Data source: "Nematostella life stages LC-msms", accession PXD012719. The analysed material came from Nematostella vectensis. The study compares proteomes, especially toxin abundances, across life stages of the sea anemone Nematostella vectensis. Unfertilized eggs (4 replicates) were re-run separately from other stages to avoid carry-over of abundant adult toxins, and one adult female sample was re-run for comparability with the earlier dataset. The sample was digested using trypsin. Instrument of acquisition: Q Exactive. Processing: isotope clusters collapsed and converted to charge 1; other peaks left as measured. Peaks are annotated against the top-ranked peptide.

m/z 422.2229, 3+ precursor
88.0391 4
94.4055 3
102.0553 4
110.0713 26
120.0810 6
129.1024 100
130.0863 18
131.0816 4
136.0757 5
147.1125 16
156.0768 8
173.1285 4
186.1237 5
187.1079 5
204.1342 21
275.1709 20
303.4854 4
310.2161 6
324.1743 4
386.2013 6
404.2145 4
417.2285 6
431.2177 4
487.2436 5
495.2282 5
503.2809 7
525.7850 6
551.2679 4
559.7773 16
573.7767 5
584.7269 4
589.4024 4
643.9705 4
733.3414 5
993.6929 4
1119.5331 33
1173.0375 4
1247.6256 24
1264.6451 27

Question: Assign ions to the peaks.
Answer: 88.04 (immonium D) | 102.06 (immonium E) | 120.08 (b2-18^2) | 129.10 (y1-18) | 130.09 (y1-17) | 147.11 (y1) | 186.12 (y2-18) | 187.11 (y2-17) | 204.13 (y2) | 275.17 (y3) | 324.17 (b5^2) | 386.20 (y4-18) | 404.21 (y4) | 431.22 (y8^2) | 503.28 (y5) | 551.27 (b10-17^2) | 559.78 (b10^2) | 733.34 (y7) | 1119.53 (y10-17) | 1264.65 (p)

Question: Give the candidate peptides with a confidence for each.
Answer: KQFKDDVEAGK
Posterior probability: 99%

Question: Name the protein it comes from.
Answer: 3-hydroxyacyl-CoA dehydrogenase (NEMVEDRAFT_v1g200530, A7RQC1), residues 96 to 106.